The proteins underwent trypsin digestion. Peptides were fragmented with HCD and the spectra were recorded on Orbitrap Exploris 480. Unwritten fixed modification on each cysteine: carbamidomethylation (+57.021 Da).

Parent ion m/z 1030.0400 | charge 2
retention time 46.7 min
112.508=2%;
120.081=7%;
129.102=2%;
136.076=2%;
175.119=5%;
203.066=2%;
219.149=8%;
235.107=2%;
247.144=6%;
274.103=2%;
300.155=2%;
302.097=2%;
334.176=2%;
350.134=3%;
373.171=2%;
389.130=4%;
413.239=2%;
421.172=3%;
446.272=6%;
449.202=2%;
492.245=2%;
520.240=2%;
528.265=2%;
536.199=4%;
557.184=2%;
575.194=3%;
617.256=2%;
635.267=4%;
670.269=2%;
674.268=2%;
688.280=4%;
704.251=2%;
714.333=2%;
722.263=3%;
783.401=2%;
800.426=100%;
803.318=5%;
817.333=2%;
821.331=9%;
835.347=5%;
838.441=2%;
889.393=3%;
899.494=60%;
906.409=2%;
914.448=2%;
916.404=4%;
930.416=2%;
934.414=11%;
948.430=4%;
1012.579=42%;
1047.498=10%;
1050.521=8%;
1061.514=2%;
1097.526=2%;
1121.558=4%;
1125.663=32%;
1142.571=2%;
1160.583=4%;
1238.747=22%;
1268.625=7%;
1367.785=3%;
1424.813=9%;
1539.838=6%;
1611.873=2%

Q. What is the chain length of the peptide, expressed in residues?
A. The peptide has 19 residues.

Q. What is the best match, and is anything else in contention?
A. VFSDADGELLIVPQEGTLR - 99%

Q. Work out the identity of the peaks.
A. {"800.426": "y7", "899.494": "y8", "1012.579": "y9", "1125.663": "y10", "1238.747": "y11", "934.414": "b9", "1047.498": "b10", "1424.813": "y13", "821.331": "b8", "219.149": "a2", "120.081": "Imm-F", "446.272": "y4", "1539.838": "y14", "247.144": "b2", "175.119": "y1", "803.318": "b8-H2O", "916.404": "b9-H2O", "635.267": "b6", "389.130": "SDAD internal", "1160.583": "b11", "421.172": "FSDA internal", "350.134": "FSD internal", "1367.785": "y12", "520.240": "b5", "235.107": "FS internal", "449.202": "b4", "302.097": "DAD internal", "492.245": "a5", "334.176": "b3", "300.155": "GEL internal", "274.103": "SDA internal", "1142.571": "b11-H2O", "617.256": "b6-H2O", "783.401": "y7-NH3", "203.066": "SD internal", "413.239": "GELL internal"}